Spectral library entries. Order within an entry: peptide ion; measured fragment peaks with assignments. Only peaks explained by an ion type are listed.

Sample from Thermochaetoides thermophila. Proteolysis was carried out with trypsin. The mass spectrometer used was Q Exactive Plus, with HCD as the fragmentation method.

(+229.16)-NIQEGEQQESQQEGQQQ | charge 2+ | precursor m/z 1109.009
#1 101.071/17 (imm Q)
#2 147.076/24 (y1)
#3 186.087/36 (int. GQ)
#4 216.098/13 (int. SQ)
#5 230.170/35 (cleaved tag)
#6 257.124/100 (y2-H2O)
#7 258.108/100 (y2-NH3)
#8 275.135/42 (y2)
#9 297.119/48 (int. QEG-H2O)
#10 314.146/17 (int. GQQ)
#11 315.130/27 (int. QEG)
#12 344.213/37 (b1)
#13 385.183/11 (y3-H2O)
#14 386.168/15 (y3-NH3)
#15 429.302/20 (a2)
#16 443.187/25 (y4-NH3)
#17 457.298/52 (b2)
#18 585.356/71 (b3)
#19 714.399/68 (b4)
#20 771.418/34 (b5)
#21 900.464/88 (b6)
#22 1000.529/16 (a7)
#23 1028.523/79 (b7)
#24 1128.582/16 (a8)
#25 1156.584/40 (b8)
#26 1257.625/11 (a9)
#27 1258.619/12 (a9 13C)
#28 1268.603/11 (b9-NH3)
#29 1285.624/51 (b9)
#30 1372.653/24 (b10)
#31 1500.720/14 (b11)
Match probability: 0.90

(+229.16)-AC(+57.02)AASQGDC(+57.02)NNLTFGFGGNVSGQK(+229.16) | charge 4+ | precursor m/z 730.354
#1 120.081/23 (imm F)
#2 133.043/6 (imm C(cam))
#3 205.097/5 (int. FG)
#4 229.093/6 (int. NN)
#5 230.170/19 (cleaved tag)
#6 301.207/4 (b1)
#7 306.145/4 (int. TFG)
#8 376.276/40 (y1)
#9 461.238/9 (b2)
#10 487.308/5 (y2-NH3)
#11 504.282/3 (a3)
#12 504.335/12 (y2)
#13 532.277/23 (b3)
#14 544.329/3 (y3-NH3)
#15 561.356/51 (y3)
#16 575.319/4 (a4)
#17 603.313/46 (b4)
#18 630.377/4 (y4-H2O)
#19 631.364/4 (y4-NH3)
#20 648.389/100 (y4)
#21 672.332/7 (b5-H2O)
#22 690.345/25 (b5)
#23 747.457/10 (y5)
#24 790.407/3 (a6)
#25 800.394/6 (b6-H2O)
#26 818.404/21 (b6)
#27 875.423/8 (b7)
#28 918.529/4 (y7)
#29 958.515/3 (y8-NH3)
#30 975.545/10 (y8)
#31 990.453/19 (b8)
#32 1150.485/5 (b9)
#33 1179.632/5 (y10)
#34 1264.530/3 (b10)
Match probability: 0.99

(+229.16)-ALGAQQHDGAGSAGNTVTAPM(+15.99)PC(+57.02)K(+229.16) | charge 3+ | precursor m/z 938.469
#1 101.071/8 (imm Q)
#2 110.071/20 (imm H)
#3 230.170/41 (cleaved tag)
#4 245.096/15 (int. PM(+15.99))
#5 301.207/8 (b1)
#6 376.276/28 (y1)
#7 414.291/8 (b2)
#8 439.229/8 (y5²⁺)
#9 468.266/10 (b7²⁺)
#10 471.313/10 (b3)
#11 525.781/21 (b8²⁺)
#12 542.350/13 (b4)
#13 554.290/25 (b9²⁺)
#14 589.810/25 (b10²⁺)
#15 618.322/22 (b11²⁺)
#16 633.360/100 (y3)
#17 652.831/35 (b12-H2O²⁺)
#18 661.838/18 (b12²⁺)
#19 670.410/22 (b5)
#20 688.349/24 (b13-H2O²⁺)
#21 697.358/10 (b13²⁺)
#22 716.396/12 (y4-CH4SO)
#23 725.868/20 (b14²⁺)
#24 773.884/10 (b15-H2O²⁺)
#25 782.889/45 (b15²⁺)
#26 798.467/36 (b6)
#27 813.450/93 (y5-CH4SO)
#28 824.407/37 (b16-H2O²⁺)
#29 833.412/17 (b16²⁺)
#30 873.938/16 (b17-H2O²⁺)
#31 877.449/54 (y5)
#32 882.944/8 (b17²⁺)
#33 884.485/21 (y6-CH4SO)
#34 924.463/22 (b18-H2O²⁺)
#35 935.527/13 (b7)
#36 948.487/12 (y6)
#37 985.535/28 (y7-CH4SO)
#38 1049.534/18 (y7)
#39 1050.550/21 (b8)
#40 1178.614/9 (b10)
Match probability: 0.90

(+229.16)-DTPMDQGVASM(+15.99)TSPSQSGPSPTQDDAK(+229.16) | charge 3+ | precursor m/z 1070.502
#1 101.071/14 (imm Q)
#2 157.097/17 (int. GV)
#3 167.081/16 (int. SP-H2O)
#4 185.092/22 (int. SP)
#5 230.170/100 (cleaved tag)
#6 327.166/15 (int. PTQ)
#7 339.167/14 (int. GPSP)
#8 376.276/60 (y1)
#9 446.243/23 (b2)
#10 447.313/54 (y2)
#11 502.267/33 (y7²⁺)
#12 562.340/39 (y3)
#13 594.309/16 (y9²⁺)
#14 674.338/32 (b4)
#15 677.375/39 (y4)
#16 789.361/58 (b5)
#17 805.429/28 (y5)
#18 822.403/26 (y14²⁺)
#19 917.421/28 (b6)
#20 974.443/56 (b7)
#21 1003.528/82 (y7)
#22 1045.515/28 (a8)
#23 1073.516/56 (b8)
#24 1090.548/16 (y8)
#25 1144.564/39 (b9)
#26 1187.610/29 (y9)
#27 1244.641/38 (y10)
#28 1331.660/35 (y11)
Match probability: 0.99